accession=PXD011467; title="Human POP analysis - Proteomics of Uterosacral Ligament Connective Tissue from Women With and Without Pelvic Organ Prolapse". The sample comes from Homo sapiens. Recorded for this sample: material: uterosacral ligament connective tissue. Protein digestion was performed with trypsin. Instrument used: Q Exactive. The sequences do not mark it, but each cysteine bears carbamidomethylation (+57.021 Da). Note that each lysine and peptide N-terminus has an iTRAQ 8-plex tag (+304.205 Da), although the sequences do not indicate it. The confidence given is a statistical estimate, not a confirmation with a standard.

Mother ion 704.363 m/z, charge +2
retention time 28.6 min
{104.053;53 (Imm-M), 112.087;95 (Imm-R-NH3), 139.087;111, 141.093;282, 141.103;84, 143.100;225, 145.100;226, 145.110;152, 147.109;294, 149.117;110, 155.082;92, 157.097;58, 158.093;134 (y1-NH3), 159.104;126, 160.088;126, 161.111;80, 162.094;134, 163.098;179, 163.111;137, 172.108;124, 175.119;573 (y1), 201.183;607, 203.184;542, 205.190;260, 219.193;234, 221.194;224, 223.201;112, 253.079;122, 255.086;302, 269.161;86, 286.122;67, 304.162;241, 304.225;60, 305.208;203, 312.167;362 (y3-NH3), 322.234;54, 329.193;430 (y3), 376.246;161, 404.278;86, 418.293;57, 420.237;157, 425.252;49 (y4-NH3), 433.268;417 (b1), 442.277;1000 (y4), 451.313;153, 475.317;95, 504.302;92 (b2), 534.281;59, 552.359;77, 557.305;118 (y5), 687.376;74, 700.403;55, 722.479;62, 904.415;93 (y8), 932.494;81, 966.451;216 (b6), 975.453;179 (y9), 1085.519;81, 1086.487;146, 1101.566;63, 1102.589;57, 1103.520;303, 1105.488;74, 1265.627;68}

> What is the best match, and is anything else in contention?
{"QASMEDIPGR": 0.99}

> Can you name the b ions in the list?
b1, b2 and b6.

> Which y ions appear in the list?
y1, y3, y4, y5, y8 and y9.